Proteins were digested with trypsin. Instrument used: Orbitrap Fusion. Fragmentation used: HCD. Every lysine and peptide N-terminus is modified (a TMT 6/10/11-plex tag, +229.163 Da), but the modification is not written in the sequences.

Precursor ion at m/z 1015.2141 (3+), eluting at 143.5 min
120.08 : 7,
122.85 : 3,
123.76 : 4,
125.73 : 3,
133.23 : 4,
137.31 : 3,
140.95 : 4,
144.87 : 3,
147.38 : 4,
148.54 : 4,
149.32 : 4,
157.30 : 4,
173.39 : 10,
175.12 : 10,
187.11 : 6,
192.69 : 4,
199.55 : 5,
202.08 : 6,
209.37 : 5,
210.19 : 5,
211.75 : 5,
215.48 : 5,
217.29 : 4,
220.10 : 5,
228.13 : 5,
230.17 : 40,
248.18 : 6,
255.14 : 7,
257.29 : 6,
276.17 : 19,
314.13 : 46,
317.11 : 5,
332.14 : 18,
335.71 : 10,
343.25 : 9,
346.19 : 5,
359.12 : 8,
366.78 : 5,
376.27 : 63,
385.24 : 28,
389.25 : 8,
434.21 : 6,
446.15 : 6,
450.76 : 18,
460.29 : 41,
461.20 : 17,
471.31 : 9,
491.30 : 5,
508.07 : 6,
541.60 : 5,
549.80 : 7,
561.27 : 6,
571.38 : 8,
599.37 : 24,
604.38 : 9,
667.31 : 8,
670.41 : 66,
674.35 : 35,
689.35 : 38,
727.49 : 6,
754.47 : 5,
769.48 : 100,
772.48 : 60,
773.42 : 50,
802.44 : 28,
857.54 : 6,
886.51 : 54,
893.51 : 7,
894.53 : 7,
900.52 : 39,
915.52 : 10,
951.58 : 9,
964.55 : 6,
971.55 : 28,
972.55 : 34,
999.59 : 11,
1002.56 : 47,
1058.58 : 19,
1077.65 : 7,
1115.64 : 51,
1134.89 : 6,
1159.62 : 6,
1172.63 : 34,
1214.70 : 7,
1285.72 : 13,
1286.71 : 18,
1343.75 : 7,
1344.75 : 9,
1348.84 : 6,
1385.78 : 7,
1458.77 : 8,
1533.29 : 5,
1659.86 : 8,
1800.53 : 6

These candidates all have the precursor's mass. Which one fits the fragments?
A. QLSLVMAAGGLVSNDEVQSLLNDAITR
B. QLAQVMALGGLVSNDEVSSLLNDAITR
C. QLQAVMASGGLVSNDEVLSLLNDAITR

C, that is, QLQAVMASGGLVSNDEVLSLLNDAITR. Matched b and y ions per candidate: 9 for A, 13 for B and 22 for C.

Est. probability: 95%
Ion assignments: 175.12: y1 | 187.11: int(VS) | 202.08: int(SN) | 228.13: int(LN) | 230.17: intact tag | 276.17: y2 | 317.11: int(SND) | 359.12: int(NDE) | 389.25: y3 | 446.15: int(SNDE) | 460.29: y4 | 471.31: b2 | 549.80: y10-17^2+ | 571.38: a3 | 599.37: b3 | 670.41: b4 | 689.35: y6 | 769.48: b5 | 802.44: y7 | 900.52: b6 | 915.52: y8 | 971.55: b7 | 1002.56: y9 | 1058.58: b8 | 1115.64: y10 | 1172.63: b10 | 1214.70: y11 | 1285.72: b11 | 1286.71: b11 13C | 1343.75: y12 | 1344.75: y12 13C | 1458.77: y13 | 1659.86: y15